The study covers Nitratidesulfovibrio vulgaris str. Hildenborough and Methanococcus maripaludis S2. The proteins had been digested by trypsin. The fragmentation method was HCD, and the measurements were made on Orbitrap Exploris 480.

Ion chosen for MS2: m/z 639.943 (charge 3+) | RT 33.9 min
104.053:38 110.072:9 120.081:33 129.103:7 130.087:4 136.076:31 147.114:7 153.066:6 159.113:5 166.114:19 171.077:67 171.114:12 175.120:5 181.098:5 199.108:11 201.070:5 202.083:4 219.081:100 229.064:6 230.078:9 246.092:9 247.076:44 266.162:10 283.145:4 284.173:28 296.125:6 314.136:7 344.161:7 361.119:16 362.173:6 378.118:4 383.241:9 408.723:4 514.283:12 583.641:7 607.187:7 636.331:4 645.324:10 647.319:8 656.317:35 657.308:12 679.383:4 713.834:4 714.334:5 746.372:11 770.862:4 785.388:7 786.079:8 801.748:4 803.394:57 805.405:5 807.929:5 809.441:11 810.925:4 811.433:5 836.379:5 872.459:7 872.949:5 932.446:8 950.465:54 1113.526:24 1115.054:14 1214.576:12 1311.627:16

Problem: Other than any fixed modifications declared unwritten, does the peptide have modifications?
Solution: No, nothing to report.

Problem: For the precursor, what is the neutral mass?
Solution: It is 1916.807 Da, since (m/z − 1.00728) × 3 gives that value.

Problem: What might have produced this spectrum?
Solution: DMMNDPTYFGTMMVHK
Confidence: 0.99
Competing matches: -

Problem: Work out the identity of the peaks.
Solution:
immonium M	104.053
immonium H	110.072
immonium F	120.081
y1-H2O	129.103
y1-NH3	130.087
immonium Y	136.076
y1	147.114
int(PT-CO)	171.114
int(PT-H2O)	181.098
int(PT)	199.108
int(ND-CO)	202.083
a2	219.081
b2-H2O	229.064
int(ND)	230.078
int(MN)	246.092
b2	247.076
y2-H2O	266.162
y2	284.173
int(DPT-H2O)	296.125
int(DPT)	314.136
int(PTY-H2O)	344.161
int(MND)	361.119
int(PTY)	362.173
b3	378.118
y3	383.241
y4	514.283
b5	607.187
y5	645.324
y11++	656.317
y12++	713.834
y12++ iso1	714.334
y6	746.372
y7-H2O	785.388
y7	803.394
y14++	836.379
y8-H2O	932.446
y8	950.465
y9	1113.526
y10	1214.576
y11	1311.627

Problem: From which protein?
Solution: Phosphate acetyltransferase (pta, Q726S7, Nitratidesulfovibrio vulgaris), residues 475 to 490.